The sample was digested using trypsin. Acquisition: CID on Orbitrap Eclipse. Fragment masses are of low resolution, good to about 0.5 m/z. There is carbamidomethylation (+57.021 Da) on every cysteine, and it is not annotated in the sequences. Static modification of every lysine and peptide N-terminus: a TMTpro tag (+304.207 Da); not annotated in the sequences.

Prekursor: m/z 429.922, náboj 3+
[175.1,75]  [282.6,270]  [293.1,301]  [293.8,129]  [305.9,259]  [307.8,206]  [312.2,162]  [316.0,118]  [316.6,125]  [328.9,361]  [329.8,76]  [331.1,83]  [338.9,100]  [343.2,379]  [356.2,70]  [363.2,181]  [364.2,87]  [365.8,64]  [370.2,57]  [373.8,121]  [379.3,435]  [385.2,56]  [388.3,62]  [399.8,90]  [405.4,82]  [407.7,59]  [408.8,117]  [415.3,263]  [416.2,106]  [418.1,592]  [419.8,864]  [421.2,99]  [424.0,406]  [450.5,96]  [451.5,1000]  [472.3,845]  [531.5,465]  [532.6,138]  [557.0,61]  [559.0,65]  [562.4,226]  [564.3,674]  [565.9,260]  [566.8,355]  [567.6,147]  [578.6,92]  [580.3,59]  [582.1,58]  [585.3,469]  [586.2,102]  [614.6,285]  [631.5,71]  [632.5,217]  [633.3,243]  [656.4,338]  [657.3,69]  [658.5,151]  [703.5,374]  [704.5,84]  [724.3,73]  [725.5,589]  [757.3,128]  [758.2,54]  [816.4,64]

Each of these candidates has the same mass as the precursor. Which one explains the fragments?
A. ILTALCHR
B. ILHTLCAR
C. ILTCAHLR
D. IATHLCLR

A. The number of matched b and y ions is 15 for A, 7 for B, 9 for C and 6 for D.

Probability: 99%
Marked peaks:
175.1	y1+
293.1	y4++
312.2	y2+
328.9	y5++
370.2	y6-H2O++
379.3	y6++
399.8	b5-H2O++
408.8	b5++
424.0	precursor-H2O+++
472.3	y3+
531.5	b2+
532.6	b2+ 13C
585.3	y4+
586.2	y4+ 13C
632.5	b3+
656.4	y5+
657.3	y5+ 13C
703.5	b4+
704.5	b4+ 13C
757.3	y6+
758.2	y6+ 13C
816.4	b5+